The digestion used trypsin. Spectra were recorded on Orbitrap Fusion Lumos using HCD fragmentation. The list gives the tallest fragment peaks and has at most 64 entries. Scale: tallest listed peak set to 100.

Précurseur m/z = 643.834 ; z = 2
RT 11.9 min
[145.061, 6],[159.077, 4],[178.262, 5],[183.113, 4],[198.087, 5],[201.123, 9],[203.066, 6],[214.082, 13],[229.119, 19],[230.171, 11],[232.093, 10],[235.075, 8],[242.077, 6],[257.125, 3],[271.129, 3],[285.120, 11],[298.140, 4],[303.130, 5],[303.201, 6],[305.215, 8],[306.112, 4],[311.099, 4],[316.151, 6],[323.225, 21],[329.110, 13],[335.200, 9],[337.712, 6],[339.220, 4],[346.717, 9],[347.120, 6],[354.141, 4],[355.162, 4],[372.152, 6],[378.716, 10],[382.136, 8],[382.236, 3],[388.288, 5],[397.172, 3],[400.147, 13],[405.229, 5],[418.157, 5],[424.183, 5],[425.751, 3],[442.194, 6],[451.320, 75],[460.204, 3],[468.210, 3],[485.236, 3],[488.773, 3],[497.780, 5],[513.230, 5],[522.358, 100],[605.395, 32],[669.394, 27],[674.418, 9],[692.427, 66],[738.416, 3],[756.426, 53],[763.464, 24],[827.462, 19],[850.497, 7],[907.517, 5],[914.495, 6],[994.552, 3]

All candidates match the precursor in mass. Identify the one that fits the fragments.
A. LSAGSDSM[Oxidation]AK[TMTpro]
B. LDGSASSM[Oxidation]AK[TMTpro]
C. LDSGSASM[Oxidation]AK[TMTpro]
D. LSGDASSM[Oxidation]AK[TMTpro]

C.

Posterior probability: 99%
Matched peaks: internal SG = 145.061, internal SA = 159.077, a2 = 201.123, internal DS = 203.066, internal SGS-18 = 214.082, b2 = 229.119, internal SGS = 232.093, internal SM[Oxidation] = 235.075, b3-18 = 298.140, internal SGSA = 303.130, whole tag = 305.215, internal ASM[Oxidation] = 306.112, b3 = 316.151, internal DSGS = 347.120, b4-18 = 355.162, y5-18^2+ = 405.229, b5-18 = 442.194, y1 = 451.320, b5 = 460.204, b6-18 = 513.230, y2 = 522.358, y3-64 = 605.395, y3 = 669.394, y4-64 = 692.427, y4-18 = 738.416, y4 = 756.426, y5-64 = 763.464, y5 = 827.462, y6-64 = 850.497, y7-64 = 907.517, y6 = 914.495, y8-64 = 994.552